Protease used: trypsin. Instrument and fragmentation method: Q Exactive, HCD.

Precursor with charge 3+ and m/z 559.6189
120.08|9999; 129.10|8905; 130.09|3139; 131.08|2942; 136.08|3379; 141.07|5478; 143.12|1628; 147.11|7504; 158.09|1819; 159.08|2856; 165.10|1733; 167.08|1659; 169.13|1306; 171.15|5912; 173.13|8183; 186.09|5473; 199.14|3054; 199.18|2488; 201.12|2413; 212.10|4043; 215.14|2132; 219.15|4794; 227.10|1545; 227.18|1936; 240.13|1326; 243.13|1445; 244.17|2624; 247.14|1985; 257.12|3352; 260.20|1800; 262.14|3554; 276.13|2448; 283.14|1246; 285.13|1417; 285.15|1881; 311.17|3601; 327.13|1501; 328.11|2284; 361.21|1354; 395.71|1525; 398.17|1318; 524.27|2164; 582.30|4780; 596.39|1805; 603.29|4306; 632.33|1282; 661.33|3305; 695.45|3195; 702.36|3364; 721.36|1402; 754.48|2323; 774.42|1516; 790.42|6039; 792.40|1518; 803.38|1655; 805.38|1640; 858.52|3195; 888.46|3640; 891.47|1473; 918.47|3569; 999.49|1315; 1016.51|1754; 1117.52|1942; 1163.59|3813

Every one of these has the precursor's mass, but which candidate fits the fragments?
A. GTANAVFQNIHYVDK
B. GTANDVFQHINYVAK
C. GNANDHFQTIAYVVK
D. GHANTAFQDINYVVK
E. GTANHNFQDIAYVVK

Candidate A. Matched b and y ions: 11 for A, 2 for B, 2 for C, 2 for D and 3 for E.

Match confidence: high
Peak annotations: 120.08 (imm. F), 129.10 (y1-H2O), 130.09 (y1-NH3), 131.08 (a2), 136.08 (imm. Y), 141.07 (b2-H2O), 147.11 (y1), 159.08 (b2), 212.10 (b3-H2O), 257.12 (int. ANA), 262.14 (y2), 285.15 (int. NAV), 327.13 (b4-NH3), 361.21 (y3), 398.17 (b5-NH3), 524.27 (y4), 582.30 (y9++), 661.33 (b7), 774.42 (y6), 888.46 (y7), 999.49 (b10-NH3), 1016.51 (b10), 1163.59 (y9)